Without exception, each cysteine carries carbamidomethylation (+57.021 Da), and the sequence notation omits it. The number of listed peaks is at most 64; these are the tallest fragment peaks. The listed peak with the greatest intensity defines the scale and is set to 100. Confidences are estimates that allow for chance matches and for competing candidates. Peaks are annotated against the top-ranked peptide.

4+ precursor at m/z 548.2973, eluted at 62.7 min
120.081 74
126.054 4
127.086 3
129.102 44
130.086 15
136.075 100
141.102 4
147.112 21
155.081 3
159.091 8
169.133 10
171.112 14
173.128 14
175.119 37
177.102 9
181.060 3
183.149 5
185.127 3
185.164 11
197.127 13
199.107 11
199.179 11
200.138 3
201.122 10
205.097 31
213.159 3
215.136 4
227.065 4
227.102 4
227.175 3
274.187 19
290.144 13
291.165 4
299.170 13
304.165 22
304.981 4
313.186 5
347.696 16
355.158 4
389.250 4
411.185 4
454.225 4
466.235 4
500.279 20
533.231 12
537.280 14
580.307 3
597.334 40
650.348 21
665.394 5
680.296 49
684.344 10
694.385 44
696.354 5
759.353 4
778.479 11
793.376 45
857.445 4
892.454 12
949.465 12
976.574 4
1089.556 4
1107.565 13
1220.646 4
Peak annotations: 175.119: y_1 +R | 274.187: y_2 +V | 500.279: y_4 +PE | 597.334: y_5 +P | 299.170: y_5^2+ | 694.385: y_6 +P | 347.696: y_6^2+ | 857.445: y_7 +Y | 1107.565: b_11 | 1220.646: b_12 +I | 580.307: y_5-NH3 | 227.065: b_2-H2O | 1089.556: b_11-H2O | 313.186: internal PSK | 411.185: internal DPTP | 136.075: imm. Y
Matches:
1) EDPTPSKPVVGIIYPPPEVR (confidence 90%)
Precursor error: -6.0 ppm; Share of listed intensity explained: 36%; Bonds covered: 8 of 19; Observed mass: 2189.160 Da

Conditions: The specimen is from Mus musculus. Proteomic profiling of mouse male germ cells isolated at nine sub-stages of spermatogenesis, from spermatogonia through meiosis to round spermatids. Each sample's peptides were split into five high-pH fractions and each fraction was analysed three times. Sample details: material: male germ cells; fraction: fraction 2. The enzyme used for digestion was trypsin. Instrument: Q Exactive HF (fragmentation by HCD).